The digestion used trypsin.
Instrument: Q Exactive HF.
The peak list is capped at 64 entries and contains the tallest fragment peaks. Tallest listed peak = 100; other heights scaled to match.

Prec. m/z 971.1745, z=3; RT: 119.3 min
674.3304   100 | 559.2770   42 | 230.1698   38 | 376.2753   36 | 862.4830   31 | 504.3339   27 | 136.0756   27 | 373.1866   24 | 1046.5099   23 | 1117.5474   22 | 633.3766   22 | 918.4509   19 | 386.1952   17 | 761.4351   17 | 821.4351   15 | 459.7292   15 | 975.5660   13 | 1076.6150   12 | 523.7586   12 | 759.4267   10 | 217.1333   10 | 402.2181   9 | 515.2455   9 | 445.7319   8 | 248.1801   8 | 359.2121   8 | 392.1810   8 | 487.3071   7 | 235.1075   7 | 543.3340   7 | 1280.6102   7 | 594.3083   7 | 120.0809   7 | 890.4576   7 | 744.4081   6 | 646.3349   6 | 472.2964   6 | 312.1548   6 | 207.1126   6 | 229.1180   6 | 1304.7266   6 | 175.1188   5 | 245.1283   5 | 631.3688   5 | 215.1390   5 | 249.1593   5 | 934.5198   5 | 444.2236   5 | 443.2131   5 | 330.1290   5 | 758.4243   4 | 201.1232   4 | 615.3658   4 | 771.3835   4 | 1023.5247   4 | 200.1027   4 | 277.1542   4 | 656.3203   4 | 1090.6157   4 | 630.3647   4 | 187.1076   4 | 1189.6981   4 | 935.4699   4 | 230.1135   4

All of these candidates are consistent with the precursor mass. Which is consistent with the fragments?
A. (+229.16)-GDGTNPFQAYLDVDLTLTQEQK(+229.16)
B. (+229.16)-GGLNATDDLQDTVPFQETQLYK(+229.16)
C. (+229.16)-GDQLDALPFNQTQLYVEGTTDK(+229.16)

Which one? A, (+229.16)-GDGTNPFQAYLDVDLTLTQEQK(+229.16). Compare the matched b and y ions: 16 for A, 1 for B and 2 for C.

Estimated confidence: 99%
Peaks accounted for:
* 120.0809 = Imm-F
* 136.0756 = Imm-Y
* 200.1027 = int QA
* 201.1232 = int LD-CO
* 207.1126 = int AY-CO
* 215.1390 = int LT
* 217.1333 = int PF-CO
* 229.1180 = int LD
* 230.1135 = int TQ
* 230.1698 = cleaved tag
* 235.1075 = int AY
* 245.1283 = int PF
* 249.1593 = int YL-CO
* 277.1542 = int YL
* 330.1290 = int DVD
* 373.1866 = int PFQ
* 376.2753 = y1
* 392.1810 = int YLD
* 402.2181 = b2
* 443.2131 = int LDVD
* 444.2236 = int PFQA
* 487.3071 = y2-NH3
* 504.3339 = y2
* 615.3658 = y3-H2O
* 633.3766 = y3
* 646.3349 = a5
* 656.3203 = b5-H2O
* 674.3304 = b5
* 744.4081 = y4-NH3
* 761.4351 = y4
* 771.3835 = b6
* 862.4830 = y5
* 890.4576 = a7
* 918.4509 = b7
* 975.5660 = y6
* 1046.5099 = b8
* 1076.6150 = y7
* 1117.5474 = b9
* 1189.6981 = y8
* 1280.6102 = b10
* 1304.7266 = y9